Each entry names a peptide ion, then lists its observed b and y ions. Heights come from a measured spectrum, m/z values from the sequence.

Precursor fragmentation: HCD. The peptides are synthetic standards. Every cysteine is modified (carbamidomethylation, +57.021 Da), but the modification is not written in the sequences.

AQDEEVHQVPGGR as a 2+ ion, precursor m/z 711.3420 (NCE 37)
175.119 | 17 = y1; 200.103 | 15 = b2; 289.162 | 7 = y3; 315.130 | 16 = b3; 375.704 | 13 = y7(2+); 386.215 | 100 = y4; 425.238 | 4 = y8(2+); 444.173 | 3 = b4; 485.283 | 35 = y5; 573.215 | 8 = b5;
613.342 | 42 = y6; 750.401 | 65 = y7; 809.342 | 14 = b7; 849.469 | 27 = y8; 937.401 | 12 = b8; 978.512 | 16 = y9; 1036.469 | 8 = b9; 1107.554 | 10 = y10; 1222.581 | 26 = y11

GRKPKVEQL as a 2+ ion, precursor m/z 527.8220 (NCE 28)
260.160 | 16 = y2; 333.724 | 6 = b6(2+); 342.225 | 7 = b3; 389.203 | 5 = y3; 398.245 | 14 = b7(2+); 462.275 | 100 = b8(2+); 567.373 | 17 = b5; 666.441 | 33 = b6; 713.419 | 10 = y6; 795.484 | 47 = b7;
841.514 | 9 = y7

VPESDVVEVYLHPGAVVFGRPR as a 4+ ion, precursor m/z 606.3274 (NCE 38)
175.119 | 3 = y1; 197.128 | 8 = b2; 272.172 | 5 = y2; 316.685 | 1 = y5(2+); 326.171 | 2 = b3; 352.542 | 2 = y10(3+); 366.219 | 1 = y6(2+); 398.228 | 5 = y11(3+); 451.272 | 1 = y8(2+); 479.783 | 7 = y9(2+);
485.294 | 4 = y4; 490.277 | 2 = y13(3+); 523.300 | 3 = y14(3+); 528.230 | 10 = b5; 528.309 | 100 = y10(2+); 566.314 | 2 = y15(3+); 596.839 | 25 = y11(2+); 627.298 | 8 = b6; 632.360 | 6 = y17(3+); 632.363 | 6 = y5;
653.381 | 16 = y12(2+); 684.346 | 1 = b12(2+); 726.367 | 2 = b7; 731.431 | 4 = y6; 734.912 | 27 = y13(2+); 784.446 | 23 = y14(2+); 830.500 | 1 = y7; 848.968 | 29 = y15(2+); 855.409 | 7 = b8; 898.502 | 20 = y16(2+);
901.537 | 1 = y8; 948.036 | 2 = y17(2+); 954.478 | 1 = b9; 958.558 | 3 = y9; 1005.550 | 2 = y18(2+); 1049.066 | 3 = y19(2+); 1055.611 | 15 = y10; 1113.587 | 2 = y20(2+); 1192.670 | 1 = y11